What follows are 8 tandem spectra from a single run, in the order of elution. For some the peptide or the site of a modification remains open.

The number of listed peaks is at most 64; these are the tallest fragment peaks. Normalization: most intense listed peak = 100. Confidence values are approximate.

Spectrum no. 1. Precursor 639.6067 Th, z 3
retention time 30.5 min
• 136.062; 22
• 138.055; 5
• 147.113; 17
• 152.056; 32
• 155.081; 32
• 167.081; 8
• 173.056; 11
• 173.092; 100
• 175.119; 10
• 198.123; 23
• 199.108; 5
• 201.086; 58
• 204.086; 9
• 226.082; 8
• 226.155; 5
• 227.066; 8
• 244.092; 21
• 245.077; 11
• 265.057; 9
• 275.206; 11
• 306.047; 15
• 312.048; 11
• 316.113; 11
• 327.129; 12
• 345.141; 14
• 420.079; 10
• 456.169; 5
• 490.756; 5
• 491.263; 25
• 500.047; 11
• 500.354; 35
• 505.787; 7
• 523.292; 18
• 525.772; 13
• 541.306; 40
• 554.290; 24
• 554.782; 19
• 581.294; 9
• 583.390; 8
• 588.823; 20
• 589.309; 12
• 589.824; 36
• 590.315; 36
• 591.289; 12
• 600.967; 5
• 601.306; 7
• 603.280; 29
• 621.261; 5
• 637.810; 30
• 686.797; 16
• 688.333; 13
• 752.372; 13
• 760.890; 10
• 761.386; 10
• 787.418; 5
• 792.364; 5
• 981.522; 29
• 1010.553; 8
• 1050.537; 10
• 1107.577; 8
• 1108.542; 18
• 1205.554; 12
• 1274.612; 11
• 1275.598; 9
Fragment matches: y1 (147.113); a2 (173.092); b2 (201.086); internal DGA (244.092); y2 (275.206); b3 (316.113); internal DGAT (345.141); y4 (500.354); y9-H3PO4++ (505.787); y5-H3PO4 (583.390); y11-H3PO4++ (637.810); y11++ (686.797); y12-H3PO4++ (688.333); y9-H3PO4 (1010.553); y9 (1108.542); y11-H3PO4 (1274.612)
Leading candidate: AEDGATPS(+79.97)PSNET(+79.97)PKKK (95%)

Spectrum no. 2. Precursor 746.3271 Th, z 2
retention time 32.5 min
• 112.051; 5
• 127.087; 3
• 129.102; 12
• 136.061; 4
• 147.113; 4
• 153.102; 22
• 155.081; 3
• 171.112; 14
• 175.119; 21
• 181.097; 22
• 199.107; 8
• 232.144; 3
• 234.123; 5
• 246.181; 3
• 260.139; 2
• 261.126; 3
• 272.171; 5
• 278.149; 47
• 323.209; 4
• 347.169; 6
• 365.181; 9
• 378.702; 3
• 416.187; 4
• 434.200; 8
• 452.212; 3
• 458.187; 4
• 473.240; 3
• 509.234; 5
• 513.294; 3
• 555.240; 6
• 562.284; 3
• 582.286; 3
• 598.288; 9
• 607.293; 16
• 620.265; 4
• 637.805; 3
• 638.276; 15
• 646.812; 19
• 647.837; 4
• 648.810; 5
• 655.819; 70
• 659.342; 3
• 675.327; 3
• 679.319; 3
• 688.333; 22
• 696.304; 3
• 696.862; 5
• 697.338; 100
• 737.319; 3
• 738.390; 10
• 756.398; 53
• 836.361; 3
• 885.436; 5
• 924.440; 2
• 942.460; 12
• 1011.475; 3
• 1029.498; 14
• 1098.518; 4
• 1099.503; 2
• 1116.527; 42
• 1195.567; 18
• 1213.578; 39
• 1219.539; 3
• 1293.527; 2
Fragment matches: y1 (175.119); b2-H3PO4 (181.097); b3-H3PO4 (278.149); internal PPK (323.209); y3 (347.169); b4-H3PO4 (365.181); y7++ (378.702); y4-H2O (416.187); y4 (434.200); b5-H3PO4 (452.212); internal PSSGE (458.187); b6-H3PO4 (509.234); internal PPSSGE (555.240); y5 (562.284); internal PPKSGD (582.286); y12-H2O++ (598.288); y12++ (607.293); b7-H3PO4 (638.276); y13-H2O++ (646.812); y13++ (655.819); y6 (659.342); precursor-H3PO4++ (697.338); precursor-H2O++ (737.319); y7-H2O (738.390); y7 (756.398); y8 (885.436); y9-H2O (924.440); y9 (942.460); y10-H2O (1011.475); y10 (1029.498); y11-H2O (1098.518); y11-NH3 (1099.503); y11 (1116.527); y12-H2O (1195.567); y12 (1213.578); b13-H3PO4 (1219.539)
Leading candidate: T(+79.97)PPSSGEPPKSGDR (98%)

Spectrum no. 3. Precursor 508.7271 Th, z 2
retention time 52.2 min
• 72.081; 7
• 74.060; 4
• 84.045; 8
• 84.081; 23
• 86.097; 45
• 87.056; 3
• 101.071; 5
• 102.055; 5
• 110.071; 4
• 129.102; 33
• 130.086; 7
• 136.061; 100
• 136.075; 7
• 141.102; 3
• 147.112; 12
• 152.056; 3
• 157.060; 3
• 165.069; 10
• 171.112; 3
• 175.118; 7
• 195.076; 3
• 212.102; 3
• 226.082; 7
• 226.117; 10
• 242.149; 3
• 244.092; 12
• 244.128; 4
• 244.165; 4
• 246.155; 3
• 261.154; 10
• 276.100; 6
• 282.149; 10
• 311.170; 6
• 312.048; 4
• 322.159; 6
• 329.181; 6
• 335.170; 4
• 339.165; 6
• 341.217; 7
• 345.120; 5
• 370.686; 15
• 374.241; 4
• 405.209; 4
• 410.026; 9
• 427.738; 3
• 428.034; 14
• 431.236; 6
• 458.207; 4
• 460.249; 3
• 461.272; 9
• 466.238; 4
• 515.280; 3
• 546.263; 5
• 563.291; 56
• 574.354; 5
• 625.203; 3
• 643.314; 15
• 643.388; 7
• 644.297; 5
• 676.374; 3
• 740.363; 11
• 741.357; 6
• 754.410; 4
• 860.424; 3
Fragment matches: Imm-Q-NH3 (84.045); Imm-K-NH3 (84.081); Imm-L/I (86.097); Imm-N (87.056); Imm-Q (101.071); y1-H2O (129.102); y1-NH3 (130.086); y1 (147.112); b2-CH4SO (212.102); y2-NH3 (244.128); y2 (261.154); b2 (276.100); b3-H3PO4 (345.120); y3 (374.241); b4-H3PO4 (458.207); y4 (461.272); y5 (574.354); b5-H2O (625.203); y6 (741.357)
Leading candidate: M(+15.99)QS(+79.97)LSLNK (99%)

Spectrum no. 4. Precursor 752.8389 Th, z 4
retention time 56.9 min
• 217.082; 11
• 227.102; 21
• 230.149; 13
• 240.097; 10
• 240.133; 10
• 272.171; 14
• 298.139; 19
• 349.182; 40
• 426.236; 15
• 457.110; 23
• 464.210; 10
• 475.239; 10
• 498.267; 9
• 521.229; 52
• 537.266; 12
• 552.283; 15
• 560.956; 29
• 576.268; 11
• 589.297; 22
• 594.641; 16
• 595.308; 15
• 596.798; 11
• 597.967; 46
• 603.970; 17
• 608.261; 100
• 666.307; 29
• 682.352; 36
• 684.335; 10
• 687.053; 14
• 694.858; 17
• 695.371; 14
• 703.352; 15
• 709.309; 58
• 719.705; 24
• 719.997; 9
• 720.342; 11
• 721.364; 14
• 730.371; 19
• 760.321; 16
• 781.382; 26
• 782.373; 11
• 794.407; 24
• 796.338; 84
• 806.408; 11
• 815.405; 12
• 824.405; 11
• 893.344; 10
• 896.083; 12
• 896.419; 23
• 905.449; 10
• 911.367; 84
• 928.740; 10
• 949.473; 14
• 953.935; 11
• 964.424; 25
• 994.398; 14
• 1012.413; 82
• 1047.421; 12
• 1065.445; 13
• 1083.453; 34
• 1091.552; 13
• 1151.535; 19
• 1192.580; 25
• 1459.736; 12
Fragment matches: internal TD (217.082); internal PAE (298.139); y3 (349.182); internal EKPA (426.236); y4 (464.210); y5 (521.229); b5 (537.266); internal PAETPV (595.308); b11++ (596.798); y6 (608.261); b6 (666.307); b13++ (694.858); y7 (709.309); b14-H2O++ (721.364); b14++ (730.371); b7 (794.407); y8 (796.338); b16-H3PO4++ (815.405); y9 (911.367); y10-H2O (994.398); y10 (1012.413); y11-H2O (1065.445); y11 (1083.453); b11 (1192.580); b14 (1459.736)
Leading candidate: (-17.03)-QEKPAEKPAETPVATS(+79.97)PTATDSTSGDSSR (80%); else (-17.03)-QEKPAEKPAETPVAT(+79.97)SPTATDSTSGDSSR (10%); else (-17.03)-QEKPAEKPAETPVATSPT(+79.97)ATDSTSGDSSR (5%)

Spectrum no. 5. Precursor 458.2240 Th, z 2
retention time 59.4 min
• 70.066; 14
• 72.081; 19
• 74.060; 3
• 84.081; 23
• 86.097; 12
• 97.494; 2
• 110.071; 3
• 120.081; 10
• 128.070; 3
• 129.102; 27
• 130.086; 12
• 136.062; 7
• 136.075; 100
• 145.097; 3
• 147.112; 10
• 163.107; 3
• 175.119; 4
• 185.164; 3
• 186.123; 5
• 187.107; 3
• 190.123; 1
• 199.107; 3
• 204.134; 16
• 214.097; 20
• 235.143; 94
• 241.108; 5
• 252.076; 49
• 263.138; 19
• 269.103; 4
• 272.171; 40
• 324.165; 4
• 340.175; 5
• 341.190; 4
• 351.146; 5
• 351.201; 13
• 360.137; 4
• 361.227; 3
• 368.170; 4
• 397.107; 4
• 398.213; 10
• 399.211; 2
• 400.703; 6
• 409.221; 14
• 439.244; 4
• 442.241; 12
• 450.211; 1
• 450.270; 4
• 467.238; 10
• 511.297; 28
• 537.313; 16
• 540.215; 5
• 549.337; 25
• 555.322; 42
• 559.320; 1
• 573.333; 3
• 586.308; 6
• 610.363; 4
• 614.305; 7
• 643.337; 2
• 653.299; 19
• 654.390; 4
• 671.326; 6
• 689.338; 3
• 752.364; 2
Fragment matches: Imm-P (70.066); Imm-V (72.081); Imm-T (74.060); Imm-L/I (86.097); Imm-Y (136.075); y1 (175.119); a2 (235.143); b2 (263.138); y2 (272.171); y3-H3PO4 (341.190); y6-NH3++ (368.170); y4-H3PO4 (442.241); y4 (540.215); y5-H3PO4 (555.322); b6-H3PO4 (643.337); y5 (653.299); y6-H3PO4 (654.390); y6 (752.364)
Leading candidate: YVLTS(+79.97)PR (90%)

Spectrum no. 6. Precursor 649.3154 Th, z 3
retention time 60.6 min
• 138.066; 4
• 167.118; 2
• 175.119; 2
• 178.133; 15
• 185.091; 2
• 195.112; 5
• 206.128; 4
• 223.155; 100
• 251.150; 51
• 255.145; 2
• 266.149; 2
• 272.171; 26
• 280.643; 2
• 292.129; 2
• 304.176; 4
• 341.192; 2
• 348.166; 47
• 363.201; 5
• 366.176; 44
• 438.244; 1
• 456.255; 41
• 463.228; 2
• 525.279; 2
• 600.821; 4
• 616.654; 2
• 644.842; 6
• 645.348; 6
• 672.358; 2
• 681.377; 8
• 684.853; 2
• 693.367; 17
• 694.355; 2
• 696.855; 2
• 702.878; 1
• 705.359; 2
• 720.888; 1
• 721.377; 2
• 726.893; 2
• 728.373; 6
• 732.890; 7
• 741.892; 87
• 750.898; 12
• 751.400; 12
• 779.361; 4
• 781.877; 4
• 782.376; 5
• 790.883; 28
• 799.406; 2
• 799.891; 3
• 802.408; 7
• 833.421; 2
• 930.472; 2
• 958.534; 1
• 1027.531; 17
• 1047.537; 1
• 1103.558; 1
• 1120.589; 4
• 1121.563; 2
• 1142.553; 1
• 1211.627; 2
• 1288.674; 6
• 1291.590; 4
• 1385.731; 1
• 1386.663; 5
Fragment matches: internal PP-CO (167.118); y1 (175.119); internal PS (185.091); internal PP (195.112); a2 (223.155); b2 (251.150); y2-NH3 (255.145); internal PPA (266.149); y2 (272.171); b5++ (280.643); y3-H2O (341.192); b3-H2O (348.166); internal PPPA (363.201); b3 (366.176); y4-H2O (438.244); y4 (456.255); b4 (463.228); y5-H3PO4 (525.279); precursor-H3PO4+++ (616.654); y12-H3PO4++ (644.842); y12-H3PO4++ iso1 (645.348); y6-H3PO4 (681.377); y13-H3PO4++ (693.367); b13-H3PO4++ (696.855); b7 (728.373); y14-H3PO4++ (741.892); y6 (779.361); y14-H2O++ (781.877); y14-H2O++ iso1 (782.376); y14++ (790.883); y15-H3PO4++ (799.406); y10-H3PO4 (1120.589); y12-H3PO4 (1288.674); y13-H3PO4 (1385.731)
Leading candidate: HIDPPPAPVQDRS(+79.97)PSPR (95%)

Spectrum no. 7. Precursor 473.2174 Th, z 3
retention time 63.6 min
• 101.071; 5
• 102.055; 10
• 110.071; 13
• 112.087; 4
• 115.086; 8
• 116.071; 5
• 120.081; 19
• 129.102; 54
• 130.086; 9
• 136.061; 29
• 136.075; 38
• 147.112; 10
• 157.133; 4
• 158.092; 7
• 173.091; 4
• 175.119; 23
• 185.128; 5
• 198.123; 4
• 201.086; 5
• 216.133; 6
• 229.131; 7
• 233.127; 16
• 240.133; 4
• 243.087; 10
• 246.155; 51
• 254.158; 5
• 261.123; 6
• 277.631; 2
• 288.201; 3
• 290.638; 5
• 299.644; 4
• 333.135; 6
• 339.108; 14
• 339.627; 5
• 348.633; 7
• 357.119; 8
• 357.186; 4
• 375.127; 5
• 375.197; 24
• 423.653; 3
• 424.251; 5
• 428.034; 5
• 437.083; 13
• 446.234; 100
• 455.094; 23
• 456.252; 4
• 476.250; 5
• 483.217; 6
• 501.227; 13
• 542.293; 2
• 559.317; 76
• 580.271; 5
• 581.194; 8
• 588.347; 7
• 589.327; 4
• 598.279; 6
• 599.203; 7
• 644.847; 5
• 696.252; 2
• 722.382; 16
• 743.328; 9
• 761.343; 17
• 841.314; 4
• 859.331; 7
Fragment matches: Imm-E (102.055); Imm-R-NH3 (112.087); Imm-Y (136.075); internal LA-CO (157.133); y1-NH3 (158.092); internal AE-CO (173.091); y1 (175.119); internal LA (185.128); b2-H2O (198.123); internal AE (201.086); b2 (216.133); y2-NH3 (229.131); internal PY-CO (233.127); y2 (246.155); internal PY (261.123); b6-H3PO4++ (299.644); b6-H2O++ (339.627); b6++ (348.633); y3-H2O (357.186); y3 (375.197); y4 (446.234); b5-H3PO4 (501.227); y5-NH3 (542.293); y5 (559.317); b5-H2O (581.194); b6-H3PO4 (598.279); b5 (599.203); b6 (696.252); y6 (722.382); b7-H3PO4 (761.343); b7-H2O (841.314)
Leading candidate: SKS(+79.97)DTPYLAEAR (55%); else SKSDT(+79.97)PYLAEAR (20%); else S(+79.97)KSDTPYLAEAR (20%)

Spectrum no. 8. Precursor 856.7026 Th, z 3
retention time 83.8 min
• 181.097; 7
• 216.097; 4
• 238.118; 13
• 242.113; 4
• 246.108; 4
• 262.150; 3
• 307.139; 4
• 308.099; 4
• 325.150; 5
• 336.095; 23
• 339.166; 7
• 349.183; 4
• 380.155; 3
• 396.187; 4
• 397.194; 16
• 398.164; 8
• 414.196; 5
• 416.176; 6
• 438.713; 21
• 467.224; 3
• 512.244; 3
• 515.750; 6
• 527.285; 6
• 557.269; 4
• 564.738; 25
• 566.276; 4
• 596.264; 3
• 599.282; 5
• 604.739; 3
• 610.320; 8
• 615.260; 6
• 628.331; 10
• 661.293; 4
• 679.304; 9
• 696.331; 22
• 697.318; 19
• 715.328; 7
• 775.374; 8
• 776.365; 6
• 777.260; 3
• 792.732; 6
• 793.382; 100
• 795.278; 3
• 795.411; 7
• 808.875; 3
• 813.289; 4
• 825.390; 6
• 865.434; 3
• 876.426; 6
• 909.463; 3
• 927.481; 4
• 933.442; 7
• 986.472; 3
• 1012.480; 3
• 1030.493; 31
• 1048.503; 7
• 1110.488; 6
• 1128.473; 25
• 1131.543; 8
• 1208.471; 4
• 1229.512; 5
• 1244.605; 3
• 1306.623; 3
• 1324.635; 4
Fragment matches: internal PGS (242.113); b3 (246.108); y2 (262.150); internal PGT(+79.97) (336.095); y3 (349.183); y7++ (397.194); internal PGSTA (414.196); b5-H3PO4 (416.176); y8-H3PO4++ (438.713); y9-H3PO4++ (467.224); y4 (512.244); y10-H3PO4++ (515.750); y10++ (564.738); y11-H3PO4++ (566.276); y5 (599.282); y11++ (615.260); y6-NH3 (679.304); y6 (696.331); b8-H3PO4 (715.328); y7-H2O (775.374); y7-NH3 (776.365); y7 (793.382); y8-H3PO4 (876.426); y9-H3PO4 (933.442); y10-H3PO4 (1030.493); y10 (1128.473); y11-H3PO4 (1131.543); b13-H2O (1208.471); y11 (1229.512)
Leading candidate: SGTST(+79.97)PTTPGSTAITPGT(+79.97)PPSYSSR (45%); else SGTS(+79.97)TPTTPGSTAITPGT(+79.97)PPSYSSR (30%); else SGTSTPTT(+79.97)PGSTAITPGT(+79.97)PPSYSSR (10%); else SGTSTPT(+79.97)TPGSTAITPGT(+79.97)PPSYSSR (5%)

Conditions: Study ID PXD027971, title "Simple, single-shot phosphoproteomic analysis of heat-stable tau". Species in the dataset: Macaca mulatta and Rattus norvegicus. Sample conditions: material: dorsolateral prefrontal cortex; time: 25.3 years of age; age group: aged; extract: heat-stable fraction, TiO2 phosphopeptide enrichment. Digestion: trypsin. Acquired on Q Exactive.